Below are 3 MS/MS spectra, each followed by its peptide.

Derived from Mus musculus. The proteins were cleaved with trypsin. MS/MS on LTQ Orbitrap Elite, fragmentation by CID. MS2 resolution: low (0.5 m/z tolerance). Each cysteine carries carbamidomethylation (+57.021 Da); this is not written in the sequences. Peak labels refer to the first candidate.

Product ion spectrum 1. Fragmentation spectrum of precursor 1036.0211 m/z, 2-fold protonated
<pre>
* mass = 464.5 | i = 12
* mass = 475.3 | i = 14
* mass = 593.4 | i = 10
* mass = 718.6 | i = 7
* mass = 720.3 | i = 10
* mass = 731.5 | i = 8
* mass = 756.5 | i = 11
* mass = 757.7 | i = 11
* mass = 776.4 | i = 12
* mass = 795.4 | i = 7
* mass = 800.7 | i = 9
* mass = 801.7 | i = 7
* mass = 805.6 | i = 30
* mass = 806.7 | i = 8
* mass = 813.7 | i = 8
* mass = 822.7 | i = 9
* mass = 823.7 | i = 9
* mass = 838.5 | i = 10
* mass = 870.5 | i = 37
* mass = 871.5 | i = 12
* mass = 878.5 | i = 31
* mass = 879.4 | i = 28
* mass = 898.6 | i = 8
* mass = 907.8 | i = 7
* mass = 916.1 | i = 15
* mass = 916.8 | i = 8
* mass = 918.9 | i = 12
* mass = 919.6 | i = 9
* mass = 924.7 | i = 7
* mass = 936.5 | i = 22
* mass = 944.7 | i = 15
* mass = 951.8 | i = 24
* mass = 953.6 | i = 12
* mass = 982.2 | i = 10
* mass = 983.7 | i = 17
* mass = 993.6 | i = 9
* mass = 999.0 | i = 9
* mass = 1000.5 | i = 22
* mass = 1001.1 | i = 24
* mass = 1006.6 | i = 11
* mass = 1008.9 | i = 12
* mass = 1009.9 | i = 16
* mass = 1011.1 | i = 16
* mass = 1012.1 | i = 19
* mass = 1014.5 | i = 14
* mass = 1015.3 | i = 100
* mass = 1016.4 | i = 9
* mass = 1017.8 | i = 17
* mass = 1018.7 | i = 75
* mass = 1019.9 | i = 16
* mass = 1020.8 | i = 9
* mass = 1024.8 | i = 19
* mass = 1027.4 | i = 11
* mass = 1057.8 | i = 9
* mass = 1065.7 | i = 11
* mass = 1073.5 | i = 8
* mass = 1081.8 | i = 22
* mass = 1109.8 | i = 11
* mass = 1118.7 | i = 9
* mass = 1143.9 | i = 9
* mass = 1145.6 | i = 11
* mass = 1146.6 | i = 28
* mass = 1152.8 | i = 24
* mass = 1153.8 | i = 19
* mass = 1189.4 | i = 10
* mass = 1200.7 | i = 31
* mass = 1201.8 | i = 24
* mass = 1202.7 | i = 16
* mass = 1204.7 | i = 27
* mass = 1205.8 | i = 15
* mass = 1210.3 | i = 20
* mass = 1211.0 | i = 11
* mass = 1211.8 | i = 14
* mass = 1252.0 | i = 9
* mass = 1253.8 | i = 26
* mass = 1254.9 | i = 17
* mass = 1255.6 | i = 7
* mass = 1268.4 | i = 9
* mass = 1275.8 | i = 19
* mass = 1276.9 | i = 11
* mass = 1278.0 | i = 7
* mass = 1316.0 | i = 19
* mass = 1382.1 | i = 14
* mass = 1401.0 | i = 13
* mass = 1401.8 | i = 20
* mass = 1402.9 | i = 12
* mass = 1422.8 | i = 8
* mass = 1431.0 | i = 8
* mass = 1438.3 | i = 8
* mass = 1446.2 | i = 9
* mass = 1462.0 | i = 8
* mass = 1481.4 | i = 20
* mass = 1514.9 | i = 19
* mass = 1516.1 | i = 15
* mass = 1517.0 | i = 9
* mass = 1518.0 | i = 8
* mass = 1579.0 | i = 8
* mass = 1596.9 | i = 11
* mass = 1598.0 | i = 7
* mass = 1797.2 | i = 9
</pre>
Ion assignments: y4 475.3 | y6 718.6 | y7 805.6 | y8 918.9 | y9 1065.7 | y10 1152.8 | y11 1253.8 | y12 1401.0 | y13 1514.9 | y15^2+ 878.5 | b9 1006.6 | b14 1596.9 | b16 1797.2 | precursor-18^2+ 1027.4 | y7 iso1 806.7 | y10 iso1 1153.8 | y11 iso1 1254.9 | y13 iso1 1516.1 | b14 iso1 1598.0
Peptide: EADIQNFTSFISKDSIQK, probability 0.99
Protein: Enoyl-CoA delta isomerase 1, mitochondrial (Eci1, P42125) | Precursor neutral mass: 2070.028 Da

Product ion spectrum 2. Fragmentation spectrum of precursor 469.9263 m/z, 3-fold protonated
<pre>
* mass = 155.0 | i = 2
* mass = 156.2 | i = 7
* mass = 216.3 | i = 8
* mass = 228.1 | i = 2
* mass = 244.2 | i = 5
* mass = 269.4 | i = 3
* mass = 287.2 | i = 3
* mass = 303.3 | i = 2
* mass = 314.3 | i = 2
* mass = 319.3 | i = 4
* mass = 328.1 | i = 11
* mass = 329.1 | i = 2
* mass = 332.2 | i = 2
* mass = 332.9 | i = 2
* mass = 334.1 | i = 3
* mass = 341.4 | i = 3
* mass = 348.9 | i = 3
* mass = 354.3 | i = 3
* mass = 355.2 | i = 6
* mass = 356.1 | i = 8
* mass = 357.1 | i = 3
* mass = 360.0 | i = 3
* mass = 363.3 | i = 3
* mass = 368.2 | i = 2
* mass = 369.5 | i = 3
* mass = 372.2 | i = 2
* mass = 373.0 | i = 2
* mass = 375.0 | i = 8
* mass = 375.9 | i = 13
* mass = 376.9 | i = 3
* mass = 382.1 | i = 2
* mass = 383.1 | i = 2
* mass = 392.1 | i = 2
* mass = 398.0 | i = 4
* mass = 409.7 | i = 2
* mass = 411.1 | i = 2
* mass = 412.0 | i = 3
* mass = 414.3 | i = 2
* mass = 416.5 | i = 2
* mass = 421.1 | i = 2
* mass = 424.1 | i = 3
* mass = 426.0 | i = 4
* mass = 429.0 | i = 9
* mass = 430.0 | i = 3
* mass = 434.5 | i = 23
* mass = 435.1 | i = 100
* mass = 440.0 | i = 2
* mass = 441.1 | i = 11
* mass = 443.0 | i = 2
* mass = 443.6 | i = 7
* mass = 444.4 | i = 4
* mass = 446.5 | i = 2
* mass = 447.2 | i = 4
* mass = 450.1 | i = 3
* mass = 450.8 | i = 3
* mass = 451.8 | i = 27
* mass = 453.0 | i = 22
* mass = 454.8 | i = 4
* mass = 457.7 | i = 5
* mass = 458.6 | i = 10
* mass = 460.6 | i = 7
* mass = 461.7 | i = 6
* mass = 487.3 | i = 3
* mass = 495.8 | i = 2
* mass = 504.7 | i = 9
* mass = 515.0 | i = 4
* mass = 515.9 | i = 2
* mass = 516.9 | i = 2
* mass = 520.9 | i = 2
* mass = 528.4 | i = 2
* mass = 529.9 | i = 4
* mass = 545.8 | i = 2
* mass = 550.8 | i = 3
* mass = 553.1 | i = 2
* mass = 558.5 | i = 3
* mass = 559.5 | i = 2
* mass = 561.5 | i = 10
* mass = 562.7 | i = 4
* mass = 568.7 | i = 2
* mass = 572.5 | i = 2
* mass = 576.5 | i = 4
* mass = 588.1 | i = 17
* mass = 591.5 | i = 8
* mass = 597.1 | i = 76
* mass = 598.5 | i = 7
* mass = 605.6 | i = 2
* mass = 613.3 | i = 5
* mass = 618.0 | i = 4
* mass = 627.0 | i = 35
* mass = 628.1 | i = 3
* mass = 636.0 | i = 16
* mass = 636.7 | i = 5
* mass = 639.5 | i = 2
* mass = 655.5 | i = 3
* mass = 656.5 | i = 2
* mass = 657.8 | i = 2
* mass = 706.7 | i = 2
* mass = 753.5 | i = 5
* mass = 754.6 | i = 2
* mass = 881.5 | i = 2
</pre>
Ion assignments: y1 156.2 | y4 487.3 | y6^2+ 328.1 | y10^2+ 504.7 | y11^2+ 561.5 | y12^2+ 597.1 | b2 216.3 | b3 287.2 | b5 528.4 | b8 753.5 | b13^2+ 627.0 | y9^2+ or y13^3+ 441.1 | b8 iso1 754.6
Peptide: SKALKGPAPAHGHH, probability 0.99
Protein: ATP synthase F(0) complex subunit j, mitochondrial (Atp5mj, P56379) | Precursor neutral mass: 1406.757 Da

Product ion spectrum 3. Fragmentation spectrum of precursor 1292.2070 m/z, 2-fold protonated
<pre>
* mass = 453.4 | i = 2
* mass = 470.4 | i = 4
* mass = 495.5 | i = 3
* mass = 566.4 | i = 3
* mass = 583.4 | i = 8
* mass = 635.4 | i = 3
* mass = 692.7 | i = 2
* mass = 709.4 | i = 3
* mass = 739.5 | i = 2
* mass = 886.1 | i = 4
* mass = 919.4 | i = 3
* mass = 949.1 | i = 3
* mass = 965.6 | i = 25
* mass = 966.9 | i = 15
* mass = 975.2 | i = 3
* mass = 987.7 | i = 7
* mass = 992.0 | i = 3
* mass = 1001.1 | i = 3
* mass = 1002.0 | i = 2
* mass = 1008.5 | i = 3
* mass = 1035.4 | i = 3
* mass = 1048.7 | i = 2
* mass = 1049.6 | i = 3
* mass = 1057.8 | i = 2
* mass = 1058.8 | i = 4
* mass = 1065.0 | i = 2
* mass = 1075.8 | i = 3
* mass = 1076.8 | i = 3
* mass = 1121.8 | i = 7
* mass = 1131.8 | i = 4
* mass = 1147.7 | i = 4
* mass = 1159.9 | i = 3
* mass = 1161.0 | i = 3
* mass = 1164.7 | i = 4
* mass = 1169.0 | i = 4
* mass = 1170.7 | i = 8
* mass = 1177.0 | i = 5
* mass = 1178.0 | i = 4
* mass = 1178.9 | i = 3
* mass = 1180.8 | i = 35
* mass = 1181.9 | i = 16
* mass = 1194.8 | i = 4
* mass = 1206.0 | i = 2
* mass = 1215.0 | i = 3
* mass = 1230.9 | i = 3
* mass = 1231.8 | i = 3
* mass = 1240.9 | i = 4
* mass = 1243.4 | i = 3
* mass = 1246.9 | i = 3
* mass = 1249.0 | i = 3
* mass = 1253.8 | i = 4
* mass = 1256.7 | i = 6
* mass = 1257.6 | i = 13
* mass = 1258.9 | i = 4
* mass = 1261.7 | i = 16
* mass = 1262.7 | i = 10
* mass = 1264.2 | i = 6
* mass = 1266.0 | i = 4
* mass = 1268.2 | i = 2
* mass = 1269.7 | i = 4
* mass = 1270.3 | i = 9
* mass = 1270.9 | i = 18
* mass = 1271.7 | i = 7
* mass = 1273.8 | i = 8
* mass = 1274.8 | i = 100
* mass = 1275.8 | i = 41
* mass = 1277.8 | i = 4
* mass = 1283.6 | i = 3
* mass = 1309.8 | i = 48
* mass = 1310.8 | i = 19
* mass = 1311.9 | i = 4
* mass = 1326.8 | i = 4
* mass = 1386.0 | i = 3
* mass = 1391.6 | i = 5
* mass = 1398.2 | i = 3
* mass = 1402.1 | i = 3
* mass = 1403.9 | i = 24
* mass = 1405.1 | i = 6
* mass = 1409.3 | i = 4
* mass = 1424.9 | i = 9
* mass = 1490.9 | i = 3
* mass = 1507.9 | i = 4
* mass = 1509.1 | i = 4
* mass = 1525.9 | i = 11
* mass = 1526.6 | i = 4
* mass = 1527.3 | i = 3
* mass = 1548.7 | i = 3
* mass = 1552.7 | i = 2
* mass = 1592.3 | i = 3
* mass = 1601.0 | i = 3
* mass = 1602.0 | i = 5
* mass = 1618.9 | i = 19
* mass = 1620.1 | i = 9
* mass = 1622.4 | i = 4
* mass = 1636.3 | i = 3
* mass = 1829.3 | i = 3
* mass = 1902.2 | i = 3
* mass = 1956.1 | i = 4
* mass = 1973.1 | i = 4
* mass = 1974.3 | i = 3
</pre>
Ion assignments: y4 470.4 | y8 965.6 | y10 1180.8 | y11 1309.8 | y12 1424.9 | y13 1525.9 | y20^2+ 1121.8 | b8 739.5 | b10 1058.8 | b11 1159.9 | b12 1274.8 | b13 1403.9 | b14 1490.9 | b15 1618.9 | y4-17 453.4 | y9-18 1075.8 | y13-18 1507.9 | y17-17 1956.1 | b5-17 495.5 | b12-18 1256.7 | b15-17 1602.0 | a11 1131.8 | b11 iso1 1161.0 | y10 iso1 1181.9 | b12 iso1 1275.8 | y11 iso1 1310.8 | b13 iso1 1405.1
Peptide: KVNLGVGAYRTDESQPWVLPVVR, probability 0.99
Protein: Aspartate aminotransferase, cytoplasmic (Got1, P05201) | Precursor neutral mass: 2582.399 Da